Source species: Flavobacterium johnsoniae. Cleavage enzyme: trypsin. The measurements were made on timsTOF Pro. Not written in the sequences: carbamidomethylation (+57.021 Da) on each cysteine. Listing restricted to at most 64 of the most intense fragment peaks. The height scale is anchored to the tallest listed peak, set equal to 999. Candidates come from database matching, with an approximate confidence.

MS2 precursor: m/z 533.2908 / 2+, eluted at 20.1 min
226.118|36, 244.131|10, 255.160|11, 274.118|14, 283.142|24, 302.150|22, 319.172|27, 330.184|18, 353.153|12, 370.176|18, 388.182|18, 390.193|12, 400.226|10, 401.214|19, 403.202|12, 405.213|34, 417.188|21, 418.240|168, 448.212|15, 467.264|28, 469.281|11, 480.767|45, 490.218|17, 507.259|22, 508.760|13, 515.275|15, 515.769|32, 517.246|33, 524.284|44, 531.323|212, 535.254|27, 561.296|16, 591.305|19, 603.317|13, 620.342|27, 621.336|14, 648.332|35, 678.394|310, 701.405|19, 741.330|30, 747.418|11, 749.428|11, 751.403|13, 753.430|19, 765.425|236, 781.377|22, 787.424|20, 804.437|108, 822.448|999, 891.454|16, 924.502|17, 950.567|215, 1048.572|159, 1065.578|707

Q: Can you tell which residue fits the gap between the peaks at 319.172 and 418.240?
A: Between the peaks lies a gap of 99.068, matching valine (V), for which the residue mass is 99.068.

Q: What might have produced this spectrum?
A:
- DKGSFIVSGR: very strong

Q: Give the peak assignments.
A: b2-18 = 226.12; b2 = 244.13; b3-18 = 283.14; y3-17 = 302.15; y3 = 319.17; b4-18 = 370.18; b4 = 388.18; y4-18 = 400.23; y4-17 = 401.21; internal-GSFI = 405.21; y4 = 418.24; y9-17^2+ = 467.26; a5 = 507.26; b5-18 = 517.25; parent-18^2+ = 524.28; y5 = 531.32; b5 = 535.25; a6 = 620.34; b6 = 648.33; y6 = 678.39; y7 = 765.43; y8-18 = 804.44; y8 = 822.45; b9 = 891.45

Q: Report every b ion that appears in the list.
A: b2, b4, b5, b6 and b9.